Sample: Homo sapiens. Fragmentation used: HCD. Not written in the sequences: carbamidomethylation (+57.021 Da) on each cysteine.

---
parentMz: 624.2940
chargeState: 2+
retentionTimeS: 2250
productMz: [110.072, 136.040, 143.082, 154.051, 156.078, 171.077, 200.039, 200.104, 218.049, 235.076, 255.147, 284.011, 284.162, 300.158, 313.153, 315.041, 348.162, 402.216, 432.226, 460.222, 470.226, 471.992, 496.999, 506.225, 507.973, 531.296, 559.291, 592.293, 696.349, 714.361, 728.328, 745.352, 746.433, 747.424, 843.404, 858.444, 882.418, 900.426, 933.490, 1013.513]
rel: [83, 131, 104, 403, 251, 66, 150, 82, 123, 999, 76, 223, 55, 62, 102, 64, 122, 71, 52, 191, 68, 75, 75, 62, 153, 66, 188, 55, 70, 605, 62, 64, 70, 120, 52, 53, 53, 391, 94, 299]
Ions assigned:
- Imm-H, 110.072
- y1, 156.078
- b2-CH4SO, 171.077
- b2, 235.076
- y2, 255.147
- b3-CH4SO, 284.162
- internal IGE, 300.158
- internal PTN, 313.153
- b3, 348.162
- y3, 402.216
- internal PTNF, 460.222
- b5-CH4SO, 470.226
- internal PTNFV, 559.291
- parent-CH4SO++, 592.293
- y6-H2O, 696.349
- y6, 714.361
- y7, 843.404
- y8-H2O, 882.418
- y8, 900.426
- y9, 1013.513
Assignment: SM[Oxidation]IGEPTNFVH
How sure: 0.99
Mods: oxidation on M2 | Molecular formula: C54H82N14O18S | Monoisotopic mass: 1246.5652 Da | Bond coverage: 7 of 10 | Source protein: CDC42 small effector protein 2 (CDC42SE2, Q9NRR3) | Measured neutral mass: 1246.573 Da